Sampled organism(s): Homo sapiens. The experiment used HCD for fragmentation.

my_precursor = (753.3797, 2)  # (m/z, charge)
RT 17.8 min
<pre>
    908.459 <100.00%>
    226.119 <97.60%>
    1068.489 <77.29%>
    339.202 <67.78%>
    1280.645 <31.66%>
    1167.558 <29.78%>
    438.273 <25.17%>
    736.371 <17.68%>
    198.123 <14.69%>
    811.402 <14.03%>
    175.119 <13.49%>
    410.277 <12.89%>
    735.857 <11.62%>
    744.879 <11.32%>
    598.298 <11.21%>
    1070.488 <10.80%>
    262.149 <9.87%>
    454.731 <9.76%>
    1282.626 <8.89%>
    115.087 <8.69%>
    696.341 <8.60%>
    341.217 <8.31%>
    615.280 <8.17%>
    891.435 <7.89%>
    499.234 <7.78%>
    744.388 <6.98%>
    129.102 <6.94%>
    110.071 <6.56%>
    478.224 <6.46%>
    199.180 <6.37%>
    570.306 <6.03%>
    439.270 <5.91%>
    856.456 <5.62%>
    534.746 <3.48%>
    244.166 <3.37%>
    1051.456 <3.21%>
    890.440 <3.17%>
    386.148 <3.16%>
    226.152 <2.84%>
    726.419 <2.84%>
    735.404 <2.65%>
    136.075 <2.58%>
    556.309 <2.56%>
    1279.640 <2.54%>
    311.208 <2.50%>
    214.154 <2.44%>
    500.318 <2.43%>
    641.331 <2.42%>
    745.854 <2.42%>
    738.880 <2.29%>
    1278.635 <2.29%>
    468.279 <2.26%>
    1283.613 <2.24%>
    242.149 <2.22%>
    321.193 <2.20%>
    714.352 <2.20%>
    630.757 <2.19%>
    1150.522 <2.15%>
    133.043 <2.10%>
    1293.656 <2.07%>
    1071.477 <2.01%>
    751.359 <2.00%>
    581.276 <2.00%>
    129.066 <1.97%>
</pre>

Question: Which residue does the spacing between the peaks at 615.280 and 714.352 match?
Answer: Gap 99.072: valine (V), residue mass 99.068.

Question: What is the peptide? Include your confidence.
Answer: PQLVC[+57.0215]PPVHSESR
Confidence in the match: 0.99

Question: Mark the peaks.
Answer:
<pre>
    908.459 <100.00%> [y8]
    226.119 <97.60%> [b2]
    1068.489 <77.29%> [y9]
    339.202 <67.78%> [b3]
    1280.645 <31.66%> [y11]
    1167.558 <29.78%> [y10]
    438.273 <25.17%> [b4]
    736.371 <17.68%> [?]
    198.123 <14.69%> [a2]
    811.402 <14.03%> [y7]
    175.119 <13.49%> [y1]
    410.277 <12.89%> [a4]
    735.857 <11.62%> [?]
    744.879 <11.32%> [parent-17^2+]
    598.298 <11.21%> [b5]
    1070.488 <10.80%> [?]
    262.149 <9.87%> [y2]
    454.731 <9.76%> [y8^2+]
    1282.626 <8.89%> [?]
    115.087 <8.69%> [?]
    696.341 <8.60%> [y6-18]
    341.217 <8.31%> [int(QLV)]
    615.280 <8.17%> [y5]
    891.435 <7.89%> [y8-17]
    499.234 <7.78%> [?]
    744.388 <6.98%> [?]
    129.102 <6.94%> [?]
    110.071 <6.56%> [imm. H]
    478.224 <6.46%> [y4]
    199.180 <6.37%> [?]
    570.306 <6.03%> [a5]
    439.270 <5.91%> [?]
    856.456 <5.62%> [?]
    534.746 <3.48%> [y9^2+]
    244.166 <3.37%> [?]
    1051.456 <3.21%> [y9-17]
    890.440 <3.17%> [y8-18]
    386.148 <3.16%> [?]
    226.152 <2.84%> [?]
    726.419 <2.84%> [?]
    735.404 <2.65%> [?]
    136.075 <2.58%> [?]
    556.309 <2.56%> [?]
    1279.640 <2.54%> [?]
    311.208 <2.50%> [a3]
    214.154 <2.44%> [int(QL-28)]
    500.318 <2.43%> [?]
    641.331 <2.42%> [?]
    745.854 <2.42%> [?]
    738.880 <2.29%> [?]
    1278.635 <2.29%> [?]
    468.279 <2.26%> [?]
    1283.613 <2.24%> [?]
    242.149 <2.22%> [int(QL)]
    321.193 <2.20%> [b3-18]
    714.352 <2.20%> [y6]
    630.757 <2.19%> [?]
    1150.522 <2.15%> [y10-17]
    133.043 <2.10%> [imm. C(cam)]
    1293.656 <2.07%> [?]
    1071.477 <2.01%> [?]
    751.359 <2.00%> [?]
    581.276 <2.00%> [b5-17]
    129.066 <1.97%> [?]
</pre>